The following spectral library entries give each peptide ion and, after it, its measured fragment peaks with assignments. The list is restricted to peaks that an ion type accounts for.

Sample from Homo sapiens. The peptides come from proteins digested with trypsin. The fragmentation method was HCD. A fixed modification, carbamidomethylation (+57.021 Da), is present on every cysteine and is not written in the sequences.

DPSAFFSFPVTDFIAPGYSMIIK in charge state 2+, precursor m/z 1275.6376
[185.092, 5] [a(2)]
[238.118, 7] [int(PSA-H2O)]
[256.128, 8] [int(PSA)]
[282.108, 13] [b(3)-H2O]
[300.119, 5] [b(3)]
[353.145, 20] [b(4)-H2O]
[371.156, 12] [b(4)]
[403.199, 12] [int(PSAF)]
[413.206, 6] [int(PVTD)]
[490.230, 9] [a(5)]
[500.213, 5] [b(5)-H2O]
[504.324, 4] [y(4)]
[518.224, 35] [b(5)]
[536.218, 8] [int(PGYSM)]
[550.268, 9] [int(PSAFF)]
[560.273, 7] [int(PVTDF)]
[591.355, 6] [y(5)]
[637.300, 5] [a(6)]
[649.302, 15] [int(PGYSMI)]
[665.292, 28] [b(6)]
[673.357, 4] [int(PVTDFI)]
[734.312, 22] [b(7)-H2O]
[752.326, 21] [b(7)]
[881.382, 18] [b(8)-H2O]
[899.394, 23] [b(8)]
[908.491, 96] [y(8)]
[979.529, 45] [y(9)]
[1092.612, 11] [y(10)]
[1239.679, 15] [y(11)]
[1354.716, 9] [y(12)]
[1455.756, 15] [y(13)]
[1456.753, 15] [y(13) isotope]
[1634.849, 4] [y(15)-NH3]
[1651.879, 100] [y(15)]
[1798.941, 14] [y(16)]
[1799.949, 19] [y(16) isotope]
[1885.982, 16] [y(17)]
[1886.978, 23] [y(17) isotope]
ID confidence: near certain

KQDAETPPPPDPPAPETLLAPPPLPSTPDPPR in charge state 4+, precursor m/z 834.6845
[175.119, 7] [y(1)]
[195.113, 6] [int(PP)]
[227.102, 3] [int(PE)]
[266.149, 5] [int(PPA)]
[308.196, 4] [int(PPL)]
[310.140, 14] [int(PPD)]
[328.150, 7] [int(ETP)]
[332.673, 3] [y(6)-H2O++]
[351.214, 3] [y(3)-H2O]
[369.224, 100] [y(3)]
[376.681, 7] [b(7)-H2O++]
[385.687, 7] [b(7)++]
[405.249, 19] [int(PPPL)]
[407.192, 8] [int(PPPD)]
[433.721, 11] [y(8)++]
[434.217, 11] [b(8)++]
[482.740, 3] [b(9)++]
[492.246, 3] [int(PPAPE)]
[498.219, 5] [int(PSTPD)]
[504.245, 31] [int(PPPPD)]
[572.265, 4] [b(5)]
[575.280, 5] [int(PPDPPA)]
[581.303, 7] [y(5)]
[587.316, 17] [y(11)++]
[593.293, 3] [int(PPAPET)]
[625.354, 5] [int(PETLLA)]
[635.842, 53] [y(12)++]
[655.303, 12] [b(6)-H2O]
[673.314, 27] [b(6)]
[721.353, 3] [b(14)++]
[752.356, 3] [b(7)-H2O]
[769.386, 9] [y(7)]
[770.375, 9] [b(7)]
[866.436, 27] [y(8)]
[875.923, 4] [b(17)-H2O++]
[884.923, 4] [b(17)++]
[932.462, 3] [b(18)-H2O++]
[932.960, 4] [b(18)-NH3++]
[941.461, 5] [b(18)++]
[1033.527, 5] [b(20)++]
[1076.572, 12] [y(10)]
[1080.588, 7] [y(21)++]
[1173.626, 13] [y(11)]
[1176.552, 21] [b(11)]
[1235.656, 3] [b(24)++]
[1270.680, 29] [y(12)]
[1341.713, 3] [y(13)]
[1441.695, 5] [b(14)]
ID confidence: near certain

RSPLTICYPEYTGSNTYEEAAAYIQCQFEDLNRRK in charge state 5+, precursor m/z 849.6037
[390.166, 25] [int(YPE)]
[454.276, 18] [b(4)]
[537.318, 17] [b(5)-H2O]
[555.327, 35] [b(5)]
[640.415, 8] [a(6)]
[668.413, 46] [b(6)]
[686.441, 14] [y(5)]
[747.371, 21] [y(11)++]
[803.910, 23] [y(12)++]
[828.440, 87] [b(7)]
[885.443, 44] [y(13)++]
[920.959, 59] [y(14)++]
[956.478, 49] [y(15)++]
[963.506, 49] [a(8)]
[991.502, 100] [b(8)]
[1056.522, 31] [y(17)++]
[1085.168, 40] [y(27)+++]
[1112.533, 14] [y(18)-NH3++]
[1121.045, 39] [y(18)++]
[1202.580, 39] [y(19)++]
[1217.599, 19] [b(10)]
[1253.103, 7] [y(20)++]
[1253.603, 14] [y(20)++ isotope]
[1382.136, 16] [y(23)++]
[1514.203, 6] [y(25)++]
[1514.700, 15] [y(25)++ isotope]
ID confidence: near certain